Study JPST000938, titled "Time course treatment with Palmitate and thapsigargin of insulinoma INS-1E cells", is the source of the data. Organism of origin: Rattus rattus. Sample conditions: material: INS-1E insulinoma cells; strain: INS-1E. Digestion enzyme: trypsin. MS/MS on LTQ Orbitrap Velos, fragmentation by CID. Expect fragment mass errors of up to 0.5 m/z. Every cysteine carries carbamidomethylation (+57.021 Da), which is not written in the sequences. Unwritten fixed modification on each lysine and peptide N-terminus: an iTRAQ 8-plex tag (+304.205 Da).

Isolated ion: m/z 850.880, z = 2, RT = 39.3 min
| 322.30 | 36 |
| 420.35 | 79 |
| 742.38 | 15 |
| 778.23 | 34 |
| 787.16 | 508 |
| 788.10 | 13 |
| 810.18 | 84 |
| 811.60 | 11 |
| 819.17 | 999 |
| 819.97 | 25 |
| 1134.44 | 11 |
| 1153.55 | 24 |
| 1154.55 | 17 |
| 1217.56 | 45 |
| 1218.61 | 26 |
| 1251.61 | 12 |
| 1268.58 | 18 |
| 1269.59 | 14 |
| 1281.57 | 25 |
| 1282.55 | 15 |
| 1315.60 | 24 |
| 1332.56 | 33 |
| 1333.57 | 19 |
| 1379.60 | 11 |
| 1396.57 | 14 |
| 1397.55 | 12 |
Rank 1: DM[Oxidation]SGTM[Oxidation]GFSEFR, 0.90
Elemental formula: C64[13C]7H109N18[15N]O25S2
Calculated mass: 1699.7489 Da
Explained intensity: 8%
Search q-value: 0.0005
Measured neutral mass: 1699.745 Da
Ions assigned: b1 at 420.35; y2 at 322.30; y11 at 1281.57; y11 13C at 1282.55; b10 at 1379.60